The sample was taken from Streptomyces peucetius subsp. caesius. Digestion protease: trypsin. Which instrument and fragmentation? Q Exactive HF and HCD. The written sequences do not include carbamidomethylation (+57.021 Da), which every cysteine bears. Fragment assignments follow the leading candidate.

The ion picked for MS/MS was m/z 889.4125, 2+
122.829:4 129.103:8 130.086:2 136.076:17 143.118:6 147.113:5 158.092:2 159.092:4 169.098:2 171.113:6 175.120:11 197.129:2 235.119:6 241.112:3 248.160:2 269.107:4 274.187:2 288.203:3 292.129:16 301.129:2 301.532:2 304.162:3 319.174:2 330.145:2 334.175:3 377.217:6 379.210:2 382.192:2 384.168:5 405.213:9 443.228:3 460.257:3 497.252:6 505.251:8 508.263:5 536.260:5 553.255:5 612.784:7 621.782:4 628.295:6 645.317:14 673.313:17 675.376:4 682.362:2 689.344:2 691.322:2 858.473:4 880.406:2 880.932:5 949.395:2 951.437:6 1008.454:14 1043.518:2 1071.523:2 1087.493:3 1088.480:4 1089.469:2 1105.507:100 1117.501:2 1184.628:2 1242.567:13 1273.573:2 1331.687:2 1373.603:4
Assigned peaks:
* 136.076 = imm Y
* 158.092 = y1-NH3
* 159.092 = imm W
* 175.120 = y1
* 235.119 = int. HP
* 241.112 = int. MH-CO
* 269.107 = int. MH
* 292.129 = b3
* 319.174 = y3
* 334.175 = int. GYL
* 377.217 = a4
* 382.192 = int. LMH
* 405.213 = b4
* 505.251 = y4
* 508.263 = a5
* 536.260 = b5
* 553.255 = y10^2
* 612.784 = y11-H2O^2
* 621.782 = y11^2
* 645.317 = a6
* 673.313 = b6
* 691.322 = y6
* 880.406 = precursor-H2O^2
* 951.437 = y8
* 1008.454 = y9
* 1087.493 = b10
* 1088.480 = y10-NH3
* 1105.507 = y10
* 1242.567 = y11
* 1273.573 = b12
* 1373.603 = y12
Plausible peptides: {"AGYLMHPGPYGEWGSR": 0.99}
PTMs: none
Theoretical neutral mass: 1776.8042 Da
Precursor mass error: +3.5 ppm
Bond coverage: 10 of 15
Organism: Streptomyces peucetius
Residues whose order the peaks leave open: A1-Y3, P9-Y10, G11-E12, G14-S15